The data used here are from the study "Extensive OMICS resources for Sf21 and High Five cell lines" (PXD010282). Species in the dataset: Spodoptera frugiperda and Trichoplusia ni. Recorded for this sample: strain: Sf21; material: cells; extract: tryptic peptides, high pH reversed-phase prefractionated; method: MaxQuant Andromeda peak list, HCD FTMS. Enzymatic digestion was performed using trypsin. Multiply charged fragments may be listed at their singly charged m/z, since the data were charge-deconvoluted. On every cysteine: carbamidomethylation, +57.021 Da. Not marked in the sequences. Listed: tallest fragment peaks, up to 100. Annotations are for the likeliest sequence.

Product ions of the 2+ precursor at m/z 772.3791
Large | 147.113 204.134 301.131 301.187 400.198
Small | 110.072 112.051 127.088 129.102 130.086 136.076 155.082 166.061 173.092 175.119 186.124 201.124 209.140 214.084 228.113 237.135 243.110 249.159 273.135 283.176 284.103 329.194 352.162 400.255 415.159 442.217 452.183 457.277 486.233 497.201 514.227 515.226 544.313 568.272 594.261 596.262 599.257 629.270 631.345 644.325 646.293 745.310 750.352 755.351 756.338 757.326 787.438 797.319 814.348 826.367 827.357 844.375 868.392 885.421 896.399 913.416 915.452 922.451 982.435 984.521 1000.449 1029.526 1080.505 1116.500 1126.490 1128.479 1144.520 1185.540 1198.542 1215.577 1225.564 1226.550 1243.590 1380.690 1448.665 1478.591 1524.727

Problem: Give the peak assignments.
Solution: {"y1 +K": 147.113, "y2 +G": 204.134, "y3 +P": 301.187, "y4 +V": 400.255, "y5 +G": 457.277, "y6 +S": 544.313, "y7 +S": 631.345, "y9 +GV": 787.438, "y11 +NQ": 1029.526, "y14 +HVD": 1380.690, "b2 +YH": 301.131, "b3 +V": 400.198, "b4 +D": 515.226, "b5 +N": 629.270, "b6 +Q": 757.326, "b7 +G": 814.348, "b8 +V": 913.416, "b9 +S": 1000.449, "y1-H2O": 129.102, "y1-NH3": 130.086, "y2-H2O": 186.124, "y3-H2O": 283.176, "b7-NH3": 797.319, "b8-NH3": 896.399, "b9-H2O": 982.435, "b11-H2O": 1126.490, "b12-H2O": 1225.564, "b12-NH3": 1226.550, "a2": 273.135, "a8": 885.421, "PG-CO internal": 127.088, "PG internal": 155.082, "HV-CO internal": 209.140, "HV internal": 237.135, "NQ internal": 243.110, "HVD internal": 352.162, "DNQG internal": 415.159, "imm(H)": 110.072, "imm(Y)": 136.076}

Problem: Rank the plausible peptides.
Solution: YHVDNQGVSSGVPGK 0.99

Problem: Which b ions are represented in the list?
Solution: b2, b3, b4, b5, b6, b7, b8 and b9.

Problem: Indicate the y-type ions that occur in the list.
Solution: y1, y2, y3, y4, y5, y6, y7, y9, y11 and y14.